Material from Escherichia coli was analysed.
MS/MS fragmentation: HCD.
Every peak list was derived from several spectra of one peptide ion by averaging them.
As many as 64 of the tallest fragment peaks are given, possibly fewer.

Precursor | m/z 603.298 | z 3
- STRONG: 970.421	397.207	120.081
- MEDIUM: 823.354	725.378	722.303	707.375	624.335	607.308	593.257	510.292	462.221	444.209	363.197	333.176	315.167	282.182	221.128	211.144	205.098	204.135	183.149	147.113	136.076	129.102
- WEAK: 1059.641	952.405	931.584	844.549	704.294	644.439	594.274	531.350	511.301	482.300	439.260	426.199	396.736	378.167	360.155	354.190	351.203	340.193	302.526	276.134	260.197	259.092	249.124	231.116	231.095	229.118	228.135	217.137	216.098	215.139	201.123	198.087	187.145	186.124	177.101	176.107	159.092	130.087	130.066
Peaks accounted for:
- 147.113: y_1
- 204.135: y_2
- 333.176: y_3
- 462.221: y_4
- 593.257: y_5
- 722.303: y_6
- 823.354: y_7
- 970.421: y_8
- 211.144: b_2
- 282.182: b_3
- 397.207: b_4
- 510.292: b_5
- 624.335: b_6
- 725.378: b_7
- 129.102: y_1-H2O
- 130.087: y_1-NH3
- 186.124: y_2-H2O
- 315.167: y_3-H2O
- 444.209: y_4-H2O
- 704.294: y_6-H2O
- 952.405: y_8-H2O
- 607.308: b_6-NH3
- 707.375: b_7-H2O
- 183.149: a_2
- 482.300: a_5
- 187.145: internal TI-CO
- 198.087: internal NT-H2O
- 201.123: internal DI-CO
- 215.139: internal TI
- 216.098: internal NT
- 221.128: internal FT-CO
- 228.135: internal IN
- 229.118: internal DI
- 231.095: internal TE
- 231.116: internal FT-H2O
- 249.124: internal FT
- 259.092: internal EE
- 360.155: internal FTE-H2O
- 378.167: internal FTE
- 120.081: imm(F)
- 511.301: b_5 M+1
Peptide call: PLADINTIFTEMEEGK
Confidence in the match: 99%
Species: Escherichia coli